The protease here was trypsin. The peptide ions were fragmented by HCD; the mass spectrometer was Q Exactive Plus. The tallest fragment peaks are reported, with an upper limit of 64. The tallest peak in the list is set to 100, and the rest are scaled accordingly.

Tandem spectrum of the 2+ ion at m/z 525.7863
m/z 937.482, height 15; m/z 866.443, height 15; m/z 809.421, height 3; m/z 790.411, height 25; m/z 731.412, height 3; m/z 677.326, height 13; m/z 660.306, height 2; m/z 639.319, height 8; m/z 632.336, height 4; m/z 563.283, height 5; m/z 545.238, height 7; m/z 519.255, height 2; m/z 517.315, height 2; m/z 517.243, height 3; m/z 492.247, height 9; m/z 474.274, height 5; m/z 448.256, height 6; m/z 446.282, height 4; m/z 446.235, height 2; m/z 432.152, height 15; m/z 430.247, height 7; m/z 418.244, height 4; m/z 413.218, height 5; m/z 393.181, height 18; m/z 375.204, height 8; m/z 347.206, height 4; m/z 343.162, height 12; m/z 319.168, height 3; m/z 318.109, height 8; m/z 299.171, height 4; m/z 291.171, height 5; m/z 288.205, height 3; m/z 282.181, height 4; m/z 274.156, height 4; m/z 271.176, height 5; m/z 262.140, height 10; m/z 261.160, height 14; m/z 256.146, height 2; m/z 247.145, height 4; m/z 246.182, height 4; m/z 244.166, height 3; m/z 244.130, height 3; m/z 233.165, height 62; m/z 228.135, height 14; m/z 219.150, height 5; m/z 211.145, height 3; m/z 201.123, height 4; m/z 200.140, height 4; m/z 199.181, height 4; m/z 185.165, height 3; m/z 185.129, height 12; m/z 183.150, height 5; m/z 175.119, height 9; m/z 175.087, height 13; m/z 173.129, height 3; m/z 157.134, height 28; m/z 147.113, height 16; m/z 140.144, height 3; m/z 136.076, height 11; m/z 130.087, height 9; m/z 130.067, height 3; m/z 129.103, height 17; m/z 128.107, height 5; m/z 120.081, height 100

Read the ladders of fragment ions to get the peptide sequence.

With a charge of 2+, the precursor at m/z 525.7863 amounts to 1049.558 Da as a neutral molecule.

y ladder (C-terminus first), start = water + proton (19.018):
y1 147.113: +128.095 = K
y2 262.140: +115.027 = D
y3 393.181: +131.041 = M
y4 492.247: +99.066 = V
y5 639.319: +147.072 = F
y7 809.421: +170.102 = a gap that could be A + V, or G + L/I
y8 866.443: +57.022 = G
y9 937.482: +71.039 = A
Subtract the last y ion from the whole peptide (MH+): 113.08 = L/I

With a proton (1.007) as the starting point, the b ladder from the N-terminus reads:
b2 185.129: +184.122 = a gap that could be A + L/I
b(n) 299.171: +114.042 = tentatively N, or G + G

b 299.171 plus y 809.421 differs from the neutral mass plus two protons by 57.02 = G
b 299.171 plus y 639.319 differs from the neutral mass plus two protons by 113.08 = L/I

Peptide matched to the spectrum: IAGGLFVMDK, computed mass 1049.558 Da. Note that the steps do not separate L from I.

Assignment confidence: 99%
Identified fragments: 120.081 [imm(F)], 129.103 [y1-H2O], 130.087 [y1-NH3], 147.113 [y1], 157.134 [a2], 185.129 [b2], 219.150 [internal FV-CO], 228.135 [internal GGL], 233.165 [internal LF-CO], 244.130 [y2-H2O], 247.145 [internal FV], 261.160 [internal LF], 262.140 [y2], 271.176 [a4], 299.171 [b4], 375.204 [internal GGLF], 393.181 [y3], 492.247 [y4], 639.319 [y5], 809.421 [y7], 866.443 [y8], 937.482 [y9]